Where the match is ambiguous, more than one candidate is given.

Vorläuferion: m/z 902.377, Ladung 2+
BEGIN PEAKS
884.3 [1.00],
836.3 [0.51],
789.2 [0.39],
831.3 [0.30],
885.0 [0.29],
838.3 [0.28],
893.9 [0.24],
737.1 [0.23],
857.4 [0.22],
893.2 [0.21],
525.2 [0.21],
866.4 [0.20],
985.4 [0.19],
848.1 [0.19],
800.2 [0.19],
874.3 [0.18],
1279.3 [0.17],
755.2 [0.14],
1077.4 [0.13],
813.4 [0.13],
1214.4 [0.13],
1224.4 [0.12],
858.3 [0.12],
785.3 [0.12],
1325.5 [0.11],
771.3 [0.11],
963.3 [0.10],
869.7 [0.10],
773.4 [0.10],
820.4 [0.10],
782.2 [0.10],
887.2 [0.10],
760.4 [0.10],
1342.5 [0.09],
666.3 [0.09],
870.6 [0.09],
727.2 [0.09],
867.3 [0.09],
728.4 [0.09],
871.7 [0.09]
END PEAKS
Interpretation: TDDFTFNYGW[Dioxidation]TYNK
Certainty: 85%
Close rivals: none found
Elemental formula: C83H106N18O28; Share of listed intensity explained: 19%; Bond coverage: 6 of 13; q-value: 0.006; Source protein: Outer membrane protein assembly factor BamA (bamA, P0A942); Residues: 567-580; Order not shown by the fragments: T1-F4, G9-W10, T11-K14
Fragment annotation: 525.2 y4; 727.2 b6; 782.2 y6-H2O; 800.2 y6; 893.2 precursor-H2O++; 963.3 y7; 1077.4 y8; 1224.4 y9; 1279.3 b10; 1325.5 y10

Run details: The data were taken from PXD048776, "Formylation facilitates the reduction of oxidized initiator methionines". Taxonomy: Escherichia coli. Sample details: method: C18 nanoLC, Orbitrap Fusion Lumos, positive mode, DDA CID. Digestion of the proteins employed trypsin. Frag. method: CID. Fragment masses are of low resolution, good to about 0.5 m/z.